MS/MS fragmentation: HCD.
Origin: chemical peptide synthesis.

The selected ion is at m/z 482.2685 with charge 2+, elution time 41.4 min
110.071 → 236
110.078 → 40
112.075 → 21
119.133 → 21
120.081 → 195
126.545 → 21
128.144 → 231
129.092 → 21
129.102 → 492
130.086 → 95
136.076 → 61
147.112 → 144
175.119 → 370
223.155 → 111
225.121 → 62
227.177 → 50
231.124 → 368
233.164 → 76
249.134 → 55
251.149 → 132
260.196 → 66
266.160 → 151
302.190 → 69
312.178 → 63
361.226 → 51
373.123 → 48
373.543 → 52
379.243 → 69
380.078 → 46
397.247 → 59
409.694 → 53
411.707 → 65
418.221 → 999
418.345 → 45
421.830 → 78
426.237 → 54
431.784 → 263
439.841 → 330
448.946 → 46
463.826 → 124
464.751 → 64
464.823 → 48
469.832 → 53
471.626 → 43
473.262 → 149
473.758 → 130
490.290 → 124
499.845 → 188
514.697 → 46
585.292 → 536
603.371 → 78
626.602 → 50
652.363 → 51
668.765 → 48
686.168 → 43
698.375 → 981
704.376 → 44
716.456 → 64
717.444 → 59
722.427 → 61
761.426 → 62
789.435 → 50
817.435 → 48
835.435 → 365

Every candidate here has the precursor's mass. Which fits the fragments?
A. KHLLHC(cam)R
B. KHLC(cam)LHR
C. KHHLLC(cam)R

B
The number of matched b and y ions is 7 for A, 9 for B and 5 for C.

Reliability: strong
Fragment ions:
| m/z | ion |
|---|---|
| 175.119 | y1 |
| 312.178 | y2 |
| 585.292 | y4 |
| 698.375 | y5 |
| 835.435 | y6 |
| 418.221 | y6^2 |
| 266.160 | b2 |
| 379.243 | b3 |
| 652.363 | b5 |
| 249.134 | b2-NH3 |
| 473.262 | precursor-H2O^2 |
| 473.758 | precursor-NH3^2 |
| 223.155 | int. HL-CO |
| 251.149 | int. HL |
| 110.071 | immonium H |